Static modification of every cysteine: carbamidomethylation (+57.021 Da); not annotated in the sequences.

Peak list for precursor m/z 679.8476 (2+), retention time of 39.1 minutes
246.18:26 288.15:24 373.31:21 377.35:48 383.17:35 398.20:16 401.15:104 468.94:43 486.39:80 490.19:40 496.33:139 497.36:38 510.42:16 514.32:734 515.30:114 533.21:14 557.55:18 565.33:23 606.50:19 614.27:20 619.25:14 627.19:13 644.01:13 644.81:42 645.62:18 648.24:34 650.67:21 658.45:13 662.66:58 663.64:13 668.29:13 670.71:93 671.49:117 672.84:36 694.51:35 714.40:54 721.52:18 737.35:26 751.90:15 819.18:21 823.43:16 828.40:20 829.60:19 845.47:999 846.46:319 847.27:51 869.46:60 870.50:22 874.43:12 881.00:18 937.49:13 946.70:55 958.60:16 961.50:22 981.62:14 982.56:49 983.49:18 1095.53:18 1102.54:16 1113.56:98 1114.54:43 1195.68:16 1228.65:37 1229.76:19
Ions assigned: {"246.18": "y2+", "377.35": "y3+", "490.19": "y4+", "845.47": "y7+", "401.15": "b4+", "514.32": "b5+", "869.46": "b8+", "982.56": "b9+", "1113.56": "b10+", "1228.65": "y11-NH3+", "383.17": "b4-H2O+", "496.33": "b5-H2O+", "373.31": "a4+", "486.39": "a5+", "670.71": "precursor-H2O++", "497.36": "b5-H2O+ isotope", "515.30": "b5+ isotope", "846.46": "y7+ isotope", "870.50": "b8+ isotope", "983.49": "b9+ isotope", "1114.54": "b10+ isotope", "1229.76": "y11-NH3+ isotope"}
Interpretation: ITADIPEELMNL
ID confidence: 99%
Mods: none | Molecular formula: C59H99N13O21S | Calculated monoisotopic mass: 1357.6799 Da | Precursor mass error: +0.5 ppm | Bonds covered: 5 of 11 | From protein: Ribosome maturation factor RimM (rimM, A0ABT5UQG5) | Species: Eubacterium limosum | Observed mass: 1357.681 Da

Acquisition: Derived from Eubacterium limosum. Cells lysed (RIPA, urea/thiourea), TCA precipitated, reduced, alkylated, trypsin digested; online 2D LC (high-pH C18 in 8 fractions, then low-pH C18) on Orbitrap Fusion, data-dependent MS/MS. Sample conditions: strain: ATCC 8486; genome: CP019962.1; material: cells; treatment: gamma-butyrobetaine as growth substrate; dose: 50 mM; medium: defined anaerobic low salt medium. Digestion protease: trypsin. What were the spectra measured on? Orbitrap Fusion. Low-resolution MS/MS; allow 0.5 m/z on fragment masses.